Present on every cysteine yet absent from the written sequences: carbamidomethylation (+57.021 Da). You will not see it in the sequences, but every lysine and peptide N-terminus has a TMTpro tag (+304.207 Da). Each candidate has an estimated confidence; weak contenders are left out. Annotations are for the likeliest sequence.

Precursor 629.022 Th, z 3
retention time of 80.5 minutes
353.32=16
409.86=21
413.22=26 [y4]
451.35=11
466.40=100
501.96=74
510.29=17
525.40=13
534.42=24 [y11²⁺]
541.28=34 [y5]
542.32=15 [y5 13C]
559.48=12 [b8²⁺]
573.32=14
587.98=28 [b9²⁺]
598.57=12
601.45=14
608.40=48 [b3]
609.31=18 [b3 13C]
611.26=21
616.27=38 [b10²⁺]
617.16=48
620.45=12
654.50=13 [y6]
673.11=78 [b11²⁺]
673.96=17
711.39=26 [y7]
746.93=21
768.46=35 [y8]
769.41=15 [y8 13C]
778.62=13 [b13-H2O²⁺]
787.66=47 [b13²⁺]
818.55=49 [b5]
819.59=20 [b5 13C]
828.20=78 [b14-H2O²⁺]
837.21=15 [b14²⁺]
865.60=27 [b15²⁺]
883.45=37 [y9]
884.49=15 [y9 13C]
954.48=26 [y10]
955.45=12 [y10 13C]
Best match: FGVPIIADGGIQTVGH
Match probability: 0.99
Modified residues: only the fixed ones | Calculated mass: 1884.0430 Da | Explained intensity: 65% | Backbone bonds with an ion: 12 of 15 | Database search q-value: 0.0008 | Organism: Homo sapiens | Observed mass: 1884.044 Da | Cleavage: one end was not made by the enzyme | Order not fixed by the main ion series: F1-V3, P4-I5

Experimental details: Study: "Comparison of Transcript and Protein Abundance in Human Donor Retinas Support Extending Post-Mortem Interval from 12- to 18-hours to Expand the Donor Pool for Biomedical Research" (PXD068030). This sample is of Homo sapiens origin. Sample conditions: material: retina (macular punch inferior to fovea); mixed in multiplex: post-mortem interval 12 h and 18 h, 7 donors; fraction: high pH fraction 29% acetonitrile. Enzyme: trypsin. Run on Orbitrap Eclipse, fragmented with CID. Fragment tolerance: 0.5 m/z.